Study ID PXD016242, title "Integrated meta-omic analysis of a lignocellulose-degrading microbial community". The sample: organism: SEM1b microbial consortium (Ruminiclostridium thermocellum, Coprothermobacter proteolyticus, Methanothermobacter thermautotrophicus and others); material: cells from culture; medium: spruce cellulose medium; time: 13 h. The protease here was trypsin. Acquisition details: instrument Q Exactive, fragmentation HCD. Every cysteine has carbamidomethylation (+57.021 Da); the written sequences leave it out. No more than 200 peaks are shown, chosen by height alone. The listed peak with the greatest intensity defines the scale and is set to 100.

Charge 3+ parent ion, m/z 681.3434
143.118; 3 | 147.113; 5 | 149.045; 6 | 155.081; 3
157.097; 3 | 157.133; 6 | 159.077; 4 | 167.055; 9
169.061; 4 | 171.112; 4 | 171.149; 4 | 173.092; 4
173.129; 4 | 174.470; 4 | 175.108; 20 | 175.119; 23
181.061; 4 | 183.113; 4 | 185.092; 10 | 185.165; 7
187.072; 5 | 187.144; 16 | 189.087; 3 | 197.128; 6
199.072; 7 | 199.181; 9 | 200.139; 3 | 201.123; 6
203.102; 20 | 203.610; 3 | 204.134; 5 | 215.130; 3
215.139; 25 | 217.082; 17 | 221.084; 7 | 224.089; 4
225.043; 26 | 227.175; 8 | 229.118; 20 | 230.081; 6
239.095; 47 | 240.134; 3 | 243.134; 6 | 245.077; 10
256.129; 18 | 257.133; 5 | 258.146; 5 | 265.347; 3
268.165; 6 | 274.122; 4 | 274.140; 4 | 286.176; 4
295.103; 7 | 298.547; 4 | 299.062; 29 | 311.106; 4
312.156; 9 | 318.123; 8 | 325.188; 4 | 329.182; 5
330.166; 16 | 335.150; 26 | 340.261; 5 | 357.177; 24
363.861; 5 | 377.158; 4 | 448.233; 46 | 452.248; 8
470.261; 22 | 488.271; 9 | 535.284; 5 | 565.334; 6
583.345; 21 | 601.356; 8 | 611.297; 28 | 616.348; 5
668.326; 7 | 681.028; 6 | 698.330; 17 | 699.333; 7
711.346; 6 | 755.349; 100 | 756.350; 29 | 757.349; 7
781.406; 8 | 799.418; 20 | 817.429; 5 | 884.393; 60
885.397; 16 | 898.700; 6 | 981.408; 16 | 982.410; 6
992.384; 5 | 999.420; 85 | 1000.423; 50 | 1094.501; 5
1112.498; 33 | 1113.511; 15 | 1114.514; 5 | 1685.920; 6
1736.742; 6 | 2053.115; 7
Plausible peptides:
#1 TTATILSEILDEGSYLCR (0.99)
PTMs: only the fixed ones; Mass error: +2.2 ppm; Matched intensity: 75%; Source protein: Diguanylate cyclase and metal dependent phosphohydrolase (Cthe_0129, A3DBP1); Location: 200-217; Precursor neutral mass: 2041.008 Da
Peak identities:
y1: 175.119
y2: 335.150
y3: 448.233
y4: 611.297
y5: 698.330
y6: 755.349
y7: 884.393
y8: 999.420
y9: 1112.498
b2: 203.102
b3: 274.140
b5: 488.271
b6: 601.356
b8: 817.429
y2-NH3: 318.123
y8-H2O: 981.408
y9-H2O: 1094.501
b2-H2O: 185.092
b3-H2O: 256.129
b4-H2O: 357.177
b5-H2O: 470.261
b6-H2O: 583.345
b8-H2O: 799.418
a2: 175.108
int. TA-H2O: 155.081
int. EG-CO: 159.077
int. EG-H2O: 169.061
int. TA: 173.092
int. LS-CO: 173.129
int. LS-H2O: 183.113
int. EG: 187.072
int. TI-CO: 187.144
int. SE-CO: 189.087
int. TI-H2O: 197.128
int. SE-H2O: 199.072
int. IL-CO: 199.181
int. LS: 201.123
int. TI: 215.139
int. SE: 217.082
int. IL: 227.175
int. LD: 229.118
int. EI: 243.134
int. DE: 245.077
int. ATI-H2O: 268.165
int. LC: 274.122
int. ATI: 286.176
int. LSE-H2O: 312.156
int. LSE: 330.166
b3-H2O 13C: 257.133
y5 13C: 699.333
y6 13C: 756.350
y6 13C2: 757.349
y7 13C: 885.397
y8-H2O 13C: 982.410
y8 13C: 1000.423
y9 13C: 1113.511
y9 13C2: 1114.514